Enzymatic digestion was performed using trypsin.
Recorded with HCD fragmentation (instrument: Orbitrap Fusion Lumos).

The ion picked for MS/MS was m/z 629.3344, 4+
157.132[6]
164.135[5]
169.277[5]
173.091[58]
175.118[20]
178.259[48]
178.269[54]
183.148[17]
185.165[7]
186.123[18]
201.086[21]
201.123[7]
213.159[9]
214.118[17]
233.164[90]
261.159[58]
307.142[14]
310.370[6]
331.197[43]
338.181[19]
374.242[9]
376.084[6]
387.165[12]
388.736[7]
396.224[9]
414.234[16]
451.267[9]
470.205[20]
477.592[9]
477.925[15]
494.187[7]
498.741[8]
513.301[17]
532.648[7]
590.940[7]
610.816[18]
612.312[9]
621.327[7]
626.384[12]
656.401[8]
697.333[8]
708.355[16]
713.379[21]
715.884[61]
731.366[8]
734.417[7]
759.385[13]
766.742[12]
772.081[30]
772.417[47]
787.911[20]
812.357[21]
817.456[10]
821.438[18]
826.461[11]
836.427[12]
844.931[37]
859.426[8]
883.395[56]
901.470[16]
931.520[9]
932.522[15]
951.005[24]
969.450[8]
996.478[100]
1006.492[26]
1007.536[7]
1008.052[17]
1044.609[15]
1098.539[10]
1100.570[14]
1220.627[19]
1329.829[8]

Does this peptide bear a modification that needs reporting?
Yes, specifically deamidation on N3.

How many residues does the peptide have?
Peptide length = 23 residues.

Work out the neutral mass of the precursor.
2513.308 Da, which is the difference m/z − 1.00728 multiplied by 4.

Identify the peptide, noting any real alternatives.
AEN(+0.98)GKLVINGSPITIFQERDPSK
Est. probability: 90%

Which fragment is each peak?
a2	173.09
b2	201.09
y3	331.20
int. N(+0.98)GKL	414.23
y12³⁺	477.59
y12³⁺ isotope	477.93
y10²⁺	610.82
b7	713.38
y12²⁺	715.88
y6	731.37
y21³⁺	772.08
y21³⁺ isotope	772.42
y14²⁺	787.91
b8	826.46
y15-NH3²⁺	836.43
y15²⁺	844.93
y7	859.43
y16²⁺	901.47
y17²⁺	951.01
y8	1006.49
y10	1220.63

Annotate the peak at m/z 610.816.
The signal at m/z 610.816 is annotated y10²⁺: the last 10 residues (TIFQERDPSK), charge 2+.

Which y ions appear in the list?
y3, y6, y7, y8, y10, y12, y14, y15, y16, y17 and y21.